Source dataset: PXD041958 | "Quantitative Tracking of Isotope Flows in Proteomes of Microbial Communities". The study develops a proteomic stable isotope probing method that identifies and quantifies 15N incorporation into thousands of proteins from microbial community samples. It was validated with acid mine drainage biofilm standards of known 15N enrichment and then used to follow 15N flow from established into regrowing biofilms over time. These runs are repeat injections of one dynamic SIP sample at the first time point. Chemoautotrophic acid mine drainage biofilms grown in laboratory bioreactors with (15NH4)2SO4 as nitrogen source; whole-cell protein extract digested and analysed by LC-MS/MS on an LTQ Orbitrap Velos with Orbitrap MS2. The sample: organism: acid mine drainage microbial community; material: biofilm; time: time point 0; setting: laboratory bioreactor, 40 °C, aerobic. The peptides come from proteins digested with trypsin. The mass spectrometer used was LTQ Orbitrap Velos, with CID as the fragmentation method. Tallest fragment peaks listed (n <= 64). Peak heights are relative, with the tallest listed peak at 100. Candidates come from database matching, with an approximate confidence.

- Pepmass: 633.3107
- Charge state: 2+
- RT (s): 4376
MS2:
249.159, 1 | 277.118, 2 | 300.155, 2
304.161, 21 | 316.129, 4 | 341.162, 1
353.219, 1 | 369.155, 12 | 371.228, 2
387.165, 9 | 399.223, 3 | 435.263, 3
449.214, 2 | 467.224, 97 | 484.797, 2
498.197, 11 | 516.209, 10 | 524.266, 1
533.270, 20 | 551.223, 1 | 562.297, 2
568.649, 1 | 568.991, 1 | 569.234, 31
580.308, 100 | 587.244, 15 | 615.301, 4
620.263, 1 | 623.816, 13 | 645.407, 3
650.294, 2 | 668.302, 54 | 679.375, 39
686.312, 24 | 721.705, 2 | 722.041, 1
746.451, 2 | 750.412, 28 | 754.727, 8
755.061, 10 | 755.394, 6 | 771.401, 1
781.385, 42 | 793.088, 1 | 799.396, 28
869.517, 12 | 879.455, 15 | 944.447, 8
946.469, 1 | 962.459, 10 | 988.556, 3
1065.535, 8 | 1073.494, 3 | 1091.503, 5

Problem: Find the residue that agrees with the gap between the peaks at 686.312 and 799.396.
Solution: The distance between the peaks is 113.084, which fits the residue mass of leucine or isoleucine (L/I), 113.084.

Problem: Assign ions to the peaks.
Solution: 304.16 (y2+ +ER), 467.22 (y3+ +Y), 580.31 (y4+ +I), 679.38 (y5+ +V), 750.41 (y6+ +A), 879.46 (y7+ +E), 1065.54 (y8+ +W), 533.27 (y8++), 387.17 (b3+ +Q[+0.9840]AW), 516.21 (b4+ +E), 587.24 (b5+ +A), 686.31 (b6+ +V), 799.40 (b7+ +I), 962.46 (b8+ +Y), 1091.50 (b9+ +E), 449.21 (y3-H2O+), 562.30 (y4-H2O+), 524.27 (y8-H2O++), 369.16 (b3-H2O+), 498.20 (b4-H2O+), 569.23 (b5-H2O+), 668.30 (b6-H2O+), 781.39 (b7-H2O+), 944.45 (b8-H2O+), 1073.49 (b9-H2O+), 771.40 (a7+), 300.16 (internal EAV), 316.13 (internal WE)

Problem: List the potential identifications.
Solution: Q[+0.9840]AWEAVIYER
Probability: 99%